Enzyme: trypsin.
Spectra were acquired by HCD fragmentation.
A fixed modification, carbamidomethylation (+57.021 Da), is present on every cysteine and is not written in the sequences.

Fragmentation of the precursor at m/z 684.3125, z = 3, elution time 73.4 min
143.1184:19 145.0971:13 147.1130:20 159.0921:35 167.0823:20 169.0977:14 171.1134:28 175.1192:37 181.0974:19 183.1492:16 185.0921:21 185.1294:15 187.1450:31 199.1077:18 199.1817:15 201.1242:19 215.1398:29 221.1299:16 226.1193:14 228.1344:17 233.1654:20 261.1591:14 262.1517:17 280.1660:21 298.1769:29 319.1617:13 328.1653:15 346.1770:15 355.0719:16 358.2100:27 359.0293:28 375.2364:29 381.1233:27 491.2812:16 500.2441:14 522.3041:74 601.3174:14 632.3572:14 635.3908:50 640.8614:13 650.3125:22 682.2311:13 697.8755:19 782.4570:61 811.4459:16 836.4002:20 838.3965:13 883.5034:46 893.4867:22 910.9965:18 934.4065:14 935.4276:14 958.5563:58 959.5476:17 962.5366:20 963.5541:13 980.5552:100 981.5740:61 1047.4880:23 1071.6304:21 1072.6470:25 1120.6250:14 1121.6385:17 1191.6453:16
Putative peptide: YGCWDCAGTPTFLFISR, confident
Chemical formula: C93H131N23O26S2; Mass error: +3.9 ppm; Explained intensity: 38%; Bond coverage: 10 of 16; Observed mass: 2049.916 Da; Order taken from the database: Y1-C3, W4-D5, C6-T9
Peak identities: 175.1192 (y1), 262.1517 (y2), 375.2364 (y3), 522.3041 (y4), 635.3908 (y5), 782.4570 (y6), 883.5034 (y7), 980.5552 (y8), 381.1233 (b3), 682.2311 (b5), 358.2100 (y3-NH3), 1120.6250 (y10-H2O), 1191.6453 (y11-H2O), 935.4276 (y16-H2O++), 328.1653 (PTF-H2O internal), 346.1770 (PTF internal), 159.0921 (Imm-W)